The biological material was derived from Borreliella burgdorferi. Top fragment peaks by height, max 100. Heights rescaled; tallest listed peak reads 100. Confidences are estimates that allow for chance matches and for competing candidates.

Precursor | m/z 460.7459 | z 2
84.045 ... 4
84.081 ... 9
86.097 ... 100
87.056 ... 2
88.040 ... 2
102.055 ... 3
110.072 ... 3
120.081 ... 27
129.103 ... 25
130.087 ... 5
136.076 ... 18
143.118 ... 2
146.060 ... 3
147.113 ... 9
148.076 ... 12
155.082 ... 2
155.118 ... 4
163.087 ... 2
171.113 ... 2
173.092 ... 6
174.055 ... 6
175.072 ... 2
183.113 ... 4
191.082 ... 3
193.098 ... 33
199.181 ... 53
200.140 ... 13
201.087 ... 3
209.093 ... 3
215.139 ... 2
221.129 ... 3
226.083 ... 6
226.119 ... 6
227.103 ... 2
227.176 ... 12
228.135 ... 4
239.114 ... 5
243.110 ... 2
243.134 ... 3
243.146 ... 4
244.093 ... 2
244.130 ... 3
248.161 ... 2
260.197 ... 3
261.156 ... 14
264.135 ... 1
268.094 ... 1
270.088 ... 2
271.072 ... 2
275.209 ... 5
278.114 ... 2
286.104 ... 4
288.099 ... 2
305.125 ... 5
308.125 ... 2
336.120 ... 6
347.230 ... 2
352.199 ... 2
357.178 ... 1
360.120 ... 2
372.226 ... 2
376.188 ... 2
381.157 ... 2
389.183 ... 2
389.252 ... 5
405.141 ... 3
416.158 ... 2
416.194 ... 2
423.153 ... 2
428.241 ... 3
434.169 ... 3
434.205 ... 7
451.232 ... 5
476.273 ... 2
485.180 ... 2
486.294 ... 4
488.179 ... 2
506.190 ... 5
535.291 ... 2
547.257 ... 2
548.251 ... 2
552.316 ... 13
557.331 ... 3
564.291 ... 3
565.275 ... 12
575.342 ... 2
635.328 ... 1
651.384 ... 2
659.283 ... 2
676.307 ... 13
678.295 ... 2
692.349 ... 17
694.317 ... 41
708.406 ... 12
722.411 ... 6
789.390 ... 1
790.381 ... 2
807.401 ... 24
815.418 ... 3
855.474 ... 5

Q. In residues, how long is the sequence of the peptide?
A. A total of 7 residues.

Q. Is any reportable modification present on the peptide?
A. Yes, it bears oxidation on M5.

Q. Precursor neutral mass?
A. 919.477 Da, i.e. (m/z − 1.00728) × 2.

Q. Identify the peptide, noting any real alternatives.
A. ILERM[Oxidation]DK
Confidence: 99%

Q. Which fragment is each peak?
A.
y1	147.113
y4	565.275
y5	694.317
y6	807.401
b2	227.176
y1-H2O	129.103
y1-NH3	130.087
y2-H2O	244.130
y4-H2O	547.257
y4-NH3	548.251
y5-H2O	676.307
y6-H2O	789.390
y6-NH3	790.381
a2	199.181
internal-LE-CO	215.139
internal-LE	243.134
E-H2O immonium	84.045
K-NH3 immonium	84.081
L/I immonium	86.097
D immonium	88.040
E immonium	102.055

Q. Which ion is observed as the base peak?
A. m/z 86.097: L/I immonium, the immonium ion of leucine or isoleucine.

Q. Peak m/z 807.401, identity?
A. m/z 807.401 is assigned as y6, that is, the last 6 residues (LERMDK), charge 1+.

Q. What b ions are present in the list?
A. b2.

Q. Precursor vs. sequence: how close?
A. The computed m/z is 460.7471; the error is therefore -2.7 ppm.